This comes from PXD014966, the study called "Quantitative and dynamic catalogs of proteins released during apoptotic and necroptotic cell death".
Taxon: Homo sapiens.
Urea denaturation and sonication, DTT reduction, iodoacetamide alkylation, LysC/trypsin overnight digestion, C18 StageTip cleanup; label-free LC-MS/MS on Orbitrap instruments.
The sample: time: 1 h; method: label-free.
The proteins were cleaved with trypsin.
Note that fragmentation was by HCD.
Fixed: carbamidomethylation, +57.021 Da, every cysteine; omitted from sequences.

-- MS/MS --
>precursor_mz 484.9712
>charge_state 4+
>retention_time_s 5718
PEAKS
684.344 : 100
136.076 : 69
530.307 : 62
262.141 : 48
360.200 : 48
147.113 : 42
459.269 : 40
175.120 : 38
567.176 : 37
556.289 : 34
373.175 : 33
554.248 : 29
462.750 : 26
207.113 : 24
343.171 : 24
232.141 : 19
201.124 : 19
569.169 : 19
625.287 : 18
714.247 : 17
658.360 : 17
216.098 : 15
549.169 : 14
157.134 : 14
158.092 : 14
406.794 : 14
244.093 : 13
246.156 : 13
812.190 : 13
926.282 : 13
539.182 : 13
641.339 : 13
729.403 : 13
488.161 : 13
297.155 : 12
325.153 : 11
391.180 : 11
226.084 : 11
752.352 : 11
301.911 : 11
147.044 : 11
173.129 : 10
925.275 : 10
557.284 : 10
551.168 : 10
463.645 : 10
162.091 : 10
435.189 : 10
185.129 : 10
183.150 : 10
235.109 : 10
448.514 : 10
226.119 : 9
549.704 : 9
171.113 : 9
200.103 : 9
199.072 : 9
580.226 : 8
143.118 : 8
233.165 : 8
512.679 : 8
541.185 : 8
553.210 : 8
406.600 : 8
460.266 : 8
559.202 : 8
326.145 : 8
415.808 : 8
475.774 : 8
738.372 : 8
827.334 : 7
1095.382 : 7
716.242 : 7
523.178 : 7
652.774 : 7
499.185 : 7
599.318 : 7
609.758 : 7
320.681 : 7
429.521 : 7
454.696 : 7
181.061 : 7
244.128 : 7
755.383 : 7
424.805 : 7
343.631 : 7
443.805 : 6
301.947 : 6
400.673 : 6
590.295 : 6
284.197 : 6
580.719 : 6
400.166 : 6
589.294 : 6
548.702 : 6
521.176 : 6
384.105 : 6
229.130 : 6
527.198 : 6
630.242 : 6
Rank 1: NEEDAAELVALAQAVNAR and an iron(III) ion in place of three protons (+52.911 Da), position not fixed by the fragments
Probability: 90%
Protein: Ubiquitin-like modifier-activating enzyme 1 (UBA1, P22314) | Position in protein: 351-368 | Observed mass: 1935.856 Da
Explained peaks:
175.12	y1
246.16	y2
360.20	y3
459.27	y4
530.31	y5
658.36	y6
729.40	y7
244.09	b2
488.16	b4
559.20	b5
630.24	b6
812.19	b7
925.28	b8
1095.38	b10
158.09	y1-NH3
229.13	y2-NH3
343.17	y3-NH3
641.34	y6-NH3
226.08	b2-H2O
541.19	b5-H2O
216.10	a2
284.20	internal LVA